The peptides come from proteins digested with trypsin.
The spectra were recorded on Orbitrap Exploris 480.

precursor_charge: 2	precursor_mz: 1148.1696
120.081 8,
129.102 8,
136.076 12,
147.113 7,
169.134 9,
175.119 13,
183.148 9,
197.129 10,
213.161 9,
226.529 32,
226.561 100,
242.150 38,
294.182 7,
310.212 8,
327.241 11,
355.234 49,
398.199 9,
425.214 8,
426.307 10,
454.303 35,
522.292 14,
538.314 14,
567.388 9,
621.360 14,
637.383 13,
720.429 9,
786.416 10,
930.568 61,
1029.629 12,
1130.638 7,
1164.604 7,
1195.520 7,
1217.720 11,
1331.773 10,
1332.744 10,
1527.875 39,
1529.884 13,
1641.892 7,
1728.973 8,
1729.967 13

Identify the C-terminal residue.
Lysine [K].

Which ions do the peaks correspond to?
147.113: y1 +K, 294.182: y2 +F, 522.292: y4 +EV, 621.360: y5 +V, 720.429: y6 +V, 930.568: y8 +PI, 1029.629: y9 +V, 1217.720: y11 +ST, 1331.773: y12 +N, 1527.875: y14 +PV, 1728.973: y16 +SN, 242.150: b3 +AAV, 355.234: b4 +L, 454.303: b5 +V, 567.388: b6 +I, 129.102: y1-H2O, 327.241: a4, 426.307: a5, 169.134: internal PV-CO, 197.129: internal PV, 213.161: internal VL, 310.212: internal VPI, 425.214: internal NPVN, 120.081: immonium F, 1729.967: y16 iso1

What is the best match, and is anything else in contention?
#1 AAVLVISNPVNSTVPIVVEVFK: 0.99

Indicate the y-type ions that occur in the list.
y1, y2, y4, y5, y6, y8, y9, y11, y12, y14 and y16.

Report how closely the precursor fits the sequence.
Using the theoretical m/z of 1148.1698, one obtains an error of -0.1 ppm.

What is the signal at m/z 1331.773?
The peak at m/z 1331.773 comes from y12, that is, the last 12 residues (NSTVPIVVEVFK), charge 1+.